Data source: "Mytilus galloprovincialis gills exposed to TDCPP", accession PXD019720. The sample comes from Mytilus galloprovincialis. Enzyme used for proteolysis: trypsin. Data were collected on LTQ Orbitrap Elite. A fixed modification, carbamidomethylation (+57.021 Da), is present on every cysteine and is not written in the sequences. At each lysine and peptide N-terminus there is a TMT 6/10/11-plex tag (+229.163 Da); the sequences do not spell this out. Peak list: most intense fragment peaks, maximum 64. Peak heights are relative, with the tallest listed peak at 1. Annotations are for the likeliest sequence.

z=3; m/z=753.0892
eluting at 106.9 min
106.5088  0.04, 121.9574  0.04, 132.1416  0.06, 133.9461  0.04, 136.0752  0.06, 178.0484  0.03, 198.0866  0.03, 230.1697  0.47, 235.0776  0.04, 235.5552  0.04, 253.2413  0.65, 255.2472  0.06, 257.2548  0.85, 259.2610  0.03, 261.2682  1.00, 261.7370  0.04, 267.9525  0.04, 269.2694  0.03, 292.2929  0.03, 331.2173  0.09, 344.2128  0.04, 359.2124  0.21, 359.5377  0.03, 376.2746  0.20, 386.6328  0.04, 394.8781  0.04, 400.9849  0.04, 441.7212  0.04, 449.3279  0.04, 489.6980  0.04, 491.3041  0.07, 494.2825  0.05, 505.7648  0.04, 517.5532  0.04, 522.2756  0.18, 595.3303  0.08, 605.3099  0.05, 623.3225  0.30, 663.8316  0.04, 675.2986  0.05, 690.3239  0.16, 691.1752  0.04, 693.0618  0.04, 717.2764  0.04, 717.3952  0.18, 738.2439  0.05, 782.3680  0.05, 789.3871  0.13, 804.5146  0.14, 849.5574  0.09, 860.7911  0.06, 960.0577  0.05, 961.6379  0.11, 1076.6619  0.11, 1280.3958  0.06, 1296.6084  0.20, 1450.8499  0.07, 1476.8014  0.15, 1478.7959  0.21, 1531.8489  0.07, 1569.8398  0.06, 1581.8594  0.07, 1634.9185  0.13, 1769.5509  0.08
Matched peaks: {"376.2746": "y1", "491.3041": "y2", "961.6379": "y4", "1076.6619": "y5", "1450.8499": "y9", "1634.9185": "y11", "359.2124": "b1", "522.2756": "b2", "623.3225": "b3", "1296.6084": "b10", "605.3099": "b3-H2O", "789.3871": "b5-H2O", "331.2173": "a1", "494.2825": "a2", "595.3303": "a3", "136.0752": "imm. Y", "230.1697": "tag ion"}
Peptide: EYTPSSSSIDIKDK (near certain)
Formula: C91[13C]12H168N19[15N]3O33
Precursor error: -0.0 ppm
Backbone bonds with an ion: 8 of 13
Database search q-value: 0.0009
Species: Mytilus galloprovincialis